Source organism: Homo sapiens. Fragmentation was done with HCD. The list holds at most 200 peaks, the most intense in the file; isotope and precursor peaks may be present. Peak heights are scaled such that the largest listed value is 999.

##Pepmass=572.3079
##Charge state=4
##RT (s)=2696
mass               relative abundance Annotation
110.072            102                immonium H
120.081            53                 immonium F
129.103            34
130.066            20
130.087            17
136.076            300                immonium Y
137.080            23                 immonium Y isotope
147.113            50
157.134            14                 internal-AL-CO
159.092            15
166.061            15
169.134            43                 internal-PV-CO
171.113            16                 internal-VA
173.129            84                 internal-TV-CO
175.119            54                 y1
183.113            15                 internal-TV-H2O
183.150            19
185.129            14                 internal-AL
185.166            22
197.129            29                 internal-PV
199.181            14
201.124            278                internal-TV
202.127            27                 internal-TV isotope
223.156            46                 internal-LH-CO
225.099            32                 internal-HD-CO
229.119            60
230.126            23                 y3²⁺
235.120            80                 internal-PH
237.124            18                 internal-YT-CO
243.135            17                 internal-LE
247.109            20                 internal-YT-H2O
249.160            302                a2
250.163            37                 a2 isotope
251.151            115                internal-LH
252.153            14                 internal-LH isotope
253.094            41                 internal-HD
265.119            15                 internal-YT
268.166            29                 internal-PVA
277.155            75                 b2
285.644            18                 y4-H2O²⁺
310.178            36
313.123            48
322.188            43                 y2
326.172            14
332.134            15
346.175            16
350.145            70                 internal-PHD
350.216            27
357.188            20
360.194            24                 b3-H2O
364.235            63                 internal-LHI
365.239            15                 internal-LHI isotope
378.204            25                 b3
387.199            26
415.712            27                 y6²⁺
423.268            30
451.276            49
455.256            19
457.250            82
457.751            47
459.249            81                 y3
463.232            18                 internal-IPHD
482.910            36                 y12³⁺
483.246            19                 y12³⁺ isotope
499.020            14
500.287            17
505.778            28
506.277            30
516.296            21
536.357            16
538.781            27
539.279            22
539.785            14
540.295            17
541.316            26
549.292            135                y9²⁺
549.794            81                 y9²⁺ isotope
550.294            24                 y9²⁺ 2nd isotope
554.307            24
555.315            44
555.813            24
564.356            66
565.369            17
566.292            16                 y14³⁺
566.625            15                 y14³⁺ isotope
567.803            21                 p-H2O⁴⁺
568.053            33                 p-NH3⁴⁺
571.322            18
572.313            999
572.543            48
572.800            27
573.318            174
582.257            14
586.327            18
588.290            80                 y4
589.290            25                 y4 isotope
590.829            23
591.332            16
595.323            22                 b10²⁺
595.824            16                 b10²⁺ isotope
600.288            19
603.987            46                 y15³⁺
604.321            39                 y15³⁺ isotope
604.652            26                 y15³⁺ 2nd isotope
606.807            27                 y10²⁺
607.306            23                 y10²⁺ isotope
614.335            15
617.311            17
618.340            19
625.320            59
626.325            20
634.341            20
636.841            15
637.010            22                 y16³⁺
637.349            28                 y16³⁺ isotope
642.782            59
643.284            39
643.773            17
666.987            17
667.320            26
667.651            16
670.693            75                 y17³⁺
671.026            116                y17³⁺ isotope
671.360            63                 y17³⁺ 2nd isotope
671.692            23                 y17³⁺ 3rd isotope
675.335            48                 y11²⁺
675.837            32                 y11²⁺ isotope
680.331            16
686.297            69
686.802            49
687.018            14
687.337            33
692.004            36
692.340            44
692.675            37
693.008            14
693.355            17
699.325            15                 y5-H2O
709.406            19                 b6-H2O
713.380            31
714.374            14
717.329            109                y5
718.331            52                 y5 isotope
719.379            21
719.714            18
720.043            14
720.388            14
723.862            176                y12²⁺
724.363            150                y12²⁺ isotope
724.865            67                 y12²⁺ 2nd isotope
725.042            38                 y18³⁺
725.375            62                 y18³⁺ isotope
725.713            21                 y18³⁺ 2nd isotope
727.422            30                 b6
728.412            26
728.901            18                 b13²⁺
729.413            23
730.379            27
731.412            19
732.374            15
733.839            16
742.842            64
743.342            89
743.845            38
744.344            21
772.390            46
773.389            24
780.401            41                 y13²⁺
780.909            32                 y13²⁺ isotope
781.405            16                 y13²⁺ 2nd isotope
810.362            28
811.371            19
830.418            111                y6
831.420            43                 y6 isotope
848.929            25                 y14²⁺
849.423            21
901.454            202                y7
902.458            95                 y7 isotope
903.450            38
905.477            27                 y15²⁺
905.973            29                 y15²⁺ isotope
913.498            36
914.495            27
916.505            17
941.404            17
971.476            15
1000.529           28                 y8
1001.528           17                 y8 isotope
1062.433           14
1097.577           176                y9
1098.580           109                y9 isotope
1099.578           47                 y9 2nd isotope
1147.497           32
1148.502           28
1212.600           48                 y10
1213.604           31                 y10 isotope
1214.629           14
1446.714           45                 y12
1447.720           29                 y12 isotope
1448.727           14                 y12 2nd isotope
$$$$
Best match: LYTVLHIPHDPVALEEHFR
Confidence in the match: probable, 90%
Competing matches: none
Monoisotopic mass: 2285.1957 Da; Error: +3.0 ppm; Share of listed intensity explained: 57%; Backbone bonds with an ion: 18 of 18; Protein: Differentially expressed in FDCP 6 homolog (DEF6, Q9H4E7); Organism: Homo sapiens; Order taken from the database: none